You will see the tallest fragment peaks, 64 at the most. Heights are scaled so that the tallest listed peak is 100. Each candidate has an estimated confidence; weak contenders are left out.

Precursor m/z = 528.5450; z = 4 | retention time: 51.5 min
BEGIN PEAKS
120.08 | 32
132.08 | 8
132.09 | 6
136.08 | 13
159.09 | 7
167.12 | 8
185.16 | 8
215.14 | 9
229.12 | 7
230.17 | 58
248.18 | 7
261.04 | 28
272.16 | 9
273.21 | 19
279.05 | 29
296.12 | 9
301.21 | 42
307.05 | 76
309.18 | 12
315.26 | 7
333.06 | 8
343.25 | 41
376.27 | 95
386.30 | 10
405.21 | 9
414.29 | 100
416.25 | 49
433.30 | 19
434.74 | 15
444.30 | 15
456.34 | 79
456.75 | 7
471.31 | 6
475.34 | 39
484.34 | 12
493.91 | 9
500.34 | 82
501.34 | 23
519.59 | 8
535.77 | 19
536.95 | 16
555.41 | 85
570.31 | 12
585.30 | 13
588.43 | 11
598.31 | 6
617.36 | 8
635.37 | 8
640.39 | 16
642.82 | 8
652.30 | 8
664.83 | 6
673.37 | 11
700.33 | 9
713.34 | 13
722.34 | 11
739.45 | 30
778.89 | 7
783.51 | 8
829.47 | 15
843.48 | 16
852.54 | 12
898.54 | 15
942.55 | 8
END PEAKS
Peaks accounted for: 230.17 = whole tag; 272.16 = int GTL; 315.26 = a1; 343.25 = b1; 376.27 = y1; 456.34 = b2; 475.34 = y2; 555.41 = b3; 588.43 = y3; 598.31 = y9-H2O++; 664.83 = y10++; 713.34 = y11-H2O++; 722.34 = y11++; 778.89 = y12++; 783.51 = b5; 898.54 = b6
Putative peptide: [TMT6plex]-IIVLDDVSDQGTLVK[TMT6plex] and a calcium ion in place of two protons (+37.947 Da), position not fixed by the fragments, probability 90%
From protein: Response regulator (DQK91_21260, A0A6P1Z9X3)
Protein positions: 4-18
Organism: Oceanidesulfovibrio marinus

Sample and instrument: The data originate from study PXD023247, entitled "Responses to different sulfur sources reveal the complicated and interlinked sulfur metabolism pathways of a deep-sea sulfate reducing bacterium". Organism(s): Oceanidesulfovibrio marinus. Sample details: run type: fraction series; strain: CS1; material: cells. Proteins were proteolysed with trypsin. Run on Q Exactive Plus, fragmented with HCD.